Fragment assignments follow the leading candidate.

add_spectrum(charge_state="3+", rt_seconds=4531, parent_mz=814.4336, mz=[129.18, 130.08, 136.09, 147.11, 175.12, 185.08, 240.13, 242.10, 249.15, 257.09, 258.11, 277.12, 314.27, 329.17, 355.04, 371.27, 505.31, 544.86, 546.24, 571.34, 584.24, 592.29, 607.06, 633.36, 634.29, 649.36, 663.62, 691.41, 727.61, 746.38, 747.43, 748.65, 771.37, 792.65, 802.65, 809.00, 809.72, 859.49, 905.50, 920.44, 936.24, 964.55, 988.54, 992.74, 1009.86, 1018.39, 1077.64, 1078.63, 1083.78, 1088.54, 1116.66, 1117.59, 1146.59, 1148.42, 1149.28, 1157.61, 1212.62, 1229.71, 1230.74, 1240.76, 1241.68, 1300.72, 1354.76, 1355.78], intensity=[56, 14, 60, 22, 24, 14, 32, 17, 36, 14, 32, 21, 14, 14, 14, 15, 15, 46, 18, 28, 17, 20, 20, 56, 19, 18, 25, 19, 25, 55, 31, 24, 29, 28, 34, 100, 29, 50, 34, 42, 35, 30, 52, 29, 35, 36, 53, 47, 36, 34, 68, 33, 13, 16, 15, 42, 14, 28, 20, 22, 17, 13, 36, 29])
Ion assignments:
175.12,y1
240.13,b2-H2O
258.11,b2
329.17,b3
546.24,y4
571.34,b5 or b10++
607.06,b11++
633.36,y5
634.29,y5 isotope
663.62,b12++
727.61,b13++
746.38,y6
747.43,y6 isotope
771.37,b7
859.49,y7
936.24,y16++
988.54,y8
992.74,y17++
1116.66,y9
1117.59,y9 isotope
1212.62,b11
1229.71,y10
1230.74,y10 isotope
1300.72,y11
Sequences that fit:
1. KEAELAEKNQALQELISELER: 99%
PTMs: none
Elemental formula: C104H177N29O38
Mass error: -0.8 ppm
Explained intensity: 39%
Taxon: Mus musculus

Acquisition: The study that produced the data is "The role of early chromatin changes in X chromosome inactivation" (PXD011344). The sample was prepared from Mus musculus. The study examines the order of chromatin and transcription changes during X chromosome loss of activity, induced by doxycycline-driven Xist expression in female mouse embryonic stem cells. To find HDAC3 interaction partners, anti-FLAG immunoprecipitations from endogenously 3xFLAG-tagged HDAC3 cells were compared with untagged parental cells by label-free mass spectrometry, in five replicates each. Recorded for this sample: strain: TX1072 female embryonic stem cell line or derived clone; material: embryonic stem cell nuclear extract; extract: anti-FLAG immunoprecipitation, on-bead digest. The proteins were cleaved with trypsin. Instrument: Orbitrap Fusion, HCD. Low-resolution MS/MS; allow 0.5 m/z on fragment masses.